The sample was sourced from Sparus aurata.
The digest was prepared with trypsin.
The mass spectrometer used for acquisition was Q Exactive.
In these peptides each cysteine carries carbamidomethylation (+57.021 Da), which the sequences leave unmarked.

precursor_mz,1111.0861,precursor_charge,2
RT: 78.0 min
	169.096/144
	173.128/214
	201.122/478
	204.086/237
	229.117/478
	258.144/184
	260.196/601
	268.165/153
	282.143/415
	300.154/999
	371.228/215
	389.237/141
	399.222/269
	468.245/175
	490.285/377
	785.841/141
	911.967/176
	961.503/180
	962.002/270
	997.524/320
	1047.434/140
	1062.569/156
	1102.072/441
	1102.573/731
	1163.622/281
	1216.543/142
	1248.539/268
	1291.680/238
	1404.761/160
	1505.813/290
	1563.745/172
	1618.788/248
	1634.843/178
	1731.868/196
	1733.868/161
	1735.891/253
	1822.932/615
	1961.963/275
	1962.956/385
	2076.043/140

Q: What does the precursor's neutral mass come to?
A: 2220.158 Da; that is (m/z − 1.00728) times 2.

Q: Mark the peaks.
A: {"y(2) +IK": 260.196, "y(3) +E": 389.237, "y(4) +T": 490.285, "y(9)": 1062.569, "y(10) +T": 1163.622, "y(11) +Q": 1291.680, "y(12) +L": 1404.761, "y(13) +T": 1505.813, "y(14) +E": 1634.843, "y(15) +T": 1735.891, "y(16) +S": 1822.932, "y(16)^2": 911.967, "y(17)^2 +V": 961.503, "b(2) +EV": 229.117, "b(3) +A": 300.154, "b(4) +V": 399.222, "b(15)": 1618.788, "b(16) +I": 1731.868, "b(18) +TE": 1961.963, "y(3)-H2O": 371.228, "b(3)-H2O": 282.143, "b(5)-H2O": 468.245, "a(2)": 201.122, "prec-H2O^2": 1102.072, "prec-NH3^2": 1102.573, "internal AVS": 258.144, "y(17)^2+i": 962.002, "b(18)+i": 1962.956}

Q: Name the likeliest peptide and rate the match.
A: EVAVSTETLQTSRSEITEIK - 99%

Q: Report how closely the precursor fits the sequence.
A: The theoretical m/z is 1111.0815, which gives an error of +4.1 ppm.